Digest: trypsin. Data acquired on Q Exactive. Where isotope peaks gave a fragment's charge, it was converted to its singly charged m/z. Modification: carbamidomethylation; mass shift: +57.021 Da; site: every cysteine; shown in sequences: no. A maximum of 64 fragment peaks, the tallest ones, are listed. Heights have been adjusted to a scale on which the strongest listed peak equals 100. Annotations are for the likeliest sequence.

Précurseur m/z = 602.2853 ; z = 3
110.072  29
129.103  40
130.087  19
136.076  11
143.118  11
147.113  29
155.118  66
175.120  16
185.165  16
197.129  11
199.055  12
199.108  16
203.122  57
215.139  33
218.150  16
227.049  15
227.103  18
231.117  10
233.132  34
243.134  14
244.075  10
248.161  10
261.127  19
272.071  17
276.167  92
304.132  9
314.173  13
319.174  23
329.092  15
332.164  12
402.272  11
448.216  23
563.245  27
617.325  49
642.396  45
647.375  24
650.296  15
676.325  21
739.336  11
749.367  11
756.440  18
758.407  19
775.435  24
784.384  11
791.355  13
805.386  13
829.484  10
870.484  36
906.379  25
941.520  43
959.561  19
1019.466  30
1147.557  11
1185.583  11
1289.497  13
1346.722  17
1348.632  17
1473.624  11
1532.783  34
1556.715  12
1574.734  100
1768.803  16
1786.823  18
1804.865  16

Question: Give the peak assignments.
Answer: 175.120 y1 +R | 276.167 y2 +T | 448.216 y4 +GD | 563.245 y5 +D | 676.325 y6 +L | 791.355 y7 +D | 906.379 y8 +D | 1019.466 y9 +L | 1147.557 y10 +K | 1348.632 y12 +NS | 1574.734 y14 +PE | 231.117 b2 +VM | 1556.715 y14-H2O | 203.122 a2

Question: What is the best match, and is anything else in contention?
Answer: VMPENSKLDDLDGDTR [0.99]